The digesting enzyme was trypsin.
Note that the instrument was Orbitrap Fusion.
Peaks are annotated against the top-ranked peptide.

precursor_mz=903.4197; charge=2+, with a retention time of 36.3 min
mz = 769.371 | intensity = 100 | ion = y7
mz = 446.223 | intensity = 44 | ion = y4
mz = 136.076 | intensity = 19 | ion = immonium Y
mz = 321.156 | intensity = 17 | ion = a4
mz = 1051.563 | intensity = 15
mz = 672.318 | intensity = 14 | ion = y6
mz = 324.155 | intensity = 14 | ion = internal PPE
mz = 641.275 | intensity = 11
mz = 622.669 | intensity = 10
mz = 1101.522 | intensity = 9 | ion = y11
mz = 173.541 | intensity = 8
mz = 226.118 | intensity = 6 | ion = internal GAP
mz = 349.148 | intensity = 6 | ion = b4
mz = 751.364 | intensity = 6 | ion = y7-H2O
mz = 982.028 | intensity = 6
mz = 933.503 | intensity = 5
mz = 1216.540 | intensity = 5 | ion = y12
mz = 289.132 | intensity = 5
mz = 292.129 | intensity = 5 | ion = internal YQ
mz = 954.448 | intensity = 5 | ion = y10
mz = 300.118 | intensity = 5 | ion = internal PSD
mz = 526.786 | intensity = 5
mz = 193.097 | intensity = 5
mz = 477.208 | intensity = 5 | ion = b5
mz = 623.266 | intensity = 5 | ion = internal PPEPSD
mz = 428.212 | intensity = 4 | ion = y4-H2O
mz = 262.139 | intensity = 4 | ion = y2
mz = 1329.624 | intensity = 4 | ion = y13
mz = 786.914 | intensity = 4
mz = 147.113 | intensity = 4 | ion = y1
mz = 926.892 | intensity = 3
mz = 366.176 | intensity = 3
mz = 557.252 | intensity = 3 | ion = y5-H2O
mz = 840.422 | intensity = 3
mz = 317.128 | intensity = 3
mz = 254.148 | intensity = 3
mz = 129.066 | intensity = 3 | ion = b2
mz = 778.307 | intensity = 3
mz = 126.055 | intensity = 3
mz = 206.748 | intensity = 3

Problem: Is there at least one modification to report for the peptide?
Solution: Modifications to report: none.

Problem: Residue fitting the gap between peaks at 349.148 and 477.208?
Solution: Gap: 128.060 | Match: glutamine (Q) | Residue mass: 128.059

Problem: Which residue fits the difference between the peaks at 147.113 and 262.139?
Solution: Difference 115.026, in line with aspartate (D) (residue mass 115.027).

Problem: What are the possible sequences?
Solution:
1. AGGYQLDFGGAPPEPSDK (very high, 98%)

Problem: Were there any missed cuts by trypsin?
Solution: None present.

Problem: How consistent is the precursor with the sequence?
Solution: Compared with the calculated m/z (903.4207), the error amounts to -1.1 ppm.

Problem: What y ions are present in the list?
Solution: y1, y2, y4, y6, y7, y10, y11, y12 and y13.

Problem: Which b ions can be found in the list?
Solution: b2, b4 and b5.